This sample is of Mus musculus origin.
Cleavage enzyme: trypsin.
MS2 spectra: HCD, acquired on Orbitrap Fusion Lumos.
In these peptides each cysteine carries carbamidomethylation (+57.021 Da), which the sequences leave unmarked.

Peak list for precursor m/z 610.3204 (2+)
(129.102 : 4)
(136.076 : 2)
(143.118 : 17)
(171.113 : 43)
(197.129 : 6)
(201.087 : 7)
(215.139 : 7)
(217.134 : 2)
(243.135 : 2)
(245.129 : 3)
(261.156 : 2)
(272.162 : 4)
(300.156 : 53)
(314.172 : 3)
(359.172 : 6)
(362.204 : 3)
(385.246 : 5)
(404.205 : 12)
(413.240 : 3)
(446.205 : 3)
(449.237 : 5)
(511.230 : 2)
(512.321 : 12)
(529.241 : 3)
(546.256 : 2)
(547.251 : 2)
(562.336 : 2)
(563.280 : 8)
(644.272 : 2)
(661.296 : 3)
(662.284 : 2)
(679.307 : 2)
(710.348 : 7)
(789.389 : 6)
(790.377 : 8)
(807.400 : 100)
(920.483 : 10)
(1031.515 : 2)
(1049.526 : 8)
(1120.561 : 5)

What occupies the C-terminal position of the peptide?
Lysine, i.e. K.

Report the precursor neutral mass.
Take the m/z, subtract 1.00728, multiply what remains by 2, and you get 1218.626 Da.

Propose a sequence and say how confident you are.
VAEIPFNSTNK (99%)

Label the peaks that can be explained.
y7 at 807.400, b3 at 300.156, b2 at 171.113, a2 at 143.118, y7^2+ at 404.205, y8 at 920.483, y9 at 1049.526, y5 at 563.280, y7-17 at 790.377, internal EI-28 at 215.139, internal AE at 201.087, y6 at 710.348, internal PFN at 359.172, y7-18 at 789.389, y4 at 449.237, a4 at 385.246, y10 at 1120.561, y1-18 at 129.102, a3 at 272.162, internal PFNSTN at 661.296, internal AEI at 314.172, y3 at 362.204, internal PF at 245.129, internal PFNS at 446.205, b4 at 413.240, y2 at 261.156, internal EI at 243.135, internal PF-28 at 217.134, internal PFNST at 547.251, y9-18 at 1031.515, y5-17 at 546.256

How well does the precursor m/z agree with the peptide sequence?
Calculated m/z 610.3195 implies an error of +1.5 ppm.

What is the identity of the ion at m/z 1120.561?
m/z 1120.561 = y10; the last 10 residues (AEIPFNSTNK), charge 1+.

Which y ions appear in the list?
y2, y3, y4, y5, y6, y7, y8, y9 and y10.

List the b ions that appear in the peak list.
b2, b3 and b4.